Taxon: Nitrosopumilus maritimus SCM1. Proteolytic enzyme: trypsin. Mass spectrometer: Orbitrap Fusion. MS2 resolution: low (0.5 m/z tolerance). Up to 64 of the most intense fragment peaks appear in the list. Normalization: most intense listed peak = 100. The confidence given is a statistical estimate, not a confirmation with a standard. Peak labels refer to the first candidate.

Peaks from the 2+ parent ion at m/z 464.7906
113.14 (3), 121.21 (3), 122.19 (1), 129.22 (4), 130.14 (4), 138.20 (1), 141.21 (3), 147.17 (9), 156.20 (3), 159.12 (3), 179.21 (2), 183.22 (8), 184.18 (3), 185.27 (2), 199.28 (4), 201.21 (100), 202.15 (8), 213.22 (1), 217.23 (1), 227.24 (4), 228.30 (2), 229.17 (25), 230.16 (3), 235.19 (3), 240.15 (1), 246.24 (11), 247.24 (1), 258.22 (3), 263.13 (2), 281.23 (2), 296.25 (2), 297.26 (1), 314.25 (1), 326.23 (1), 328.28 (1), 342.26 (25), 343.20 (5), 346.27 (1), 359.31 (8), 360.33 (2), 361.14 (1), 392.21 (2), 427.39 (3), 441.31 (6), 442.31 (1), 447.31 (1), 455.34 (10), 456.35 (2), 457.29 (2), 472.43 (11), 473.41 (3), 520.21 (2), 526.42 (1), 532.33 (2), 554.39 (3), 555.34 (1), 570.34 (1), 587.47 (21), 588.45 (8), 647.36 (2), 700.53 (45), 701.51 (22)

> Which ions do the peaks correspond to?
147.17 y1, 246.24 y2, 359.31 y3, 472.43 y4, 587.47 y5, 700.53 y6, 229.17 b2, 342.26 b3, 129.22 y1-H2O, 455.34 y4-NH3, 201.21 a2, 360.33 y3 13C, 456.35 y4-NH3 13C, 473.41 y4 13C, 588.45 y5 13C, 701.51 y6 13C

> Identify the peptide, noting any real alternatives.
{"DLLDILVK": "very strong, 99%"}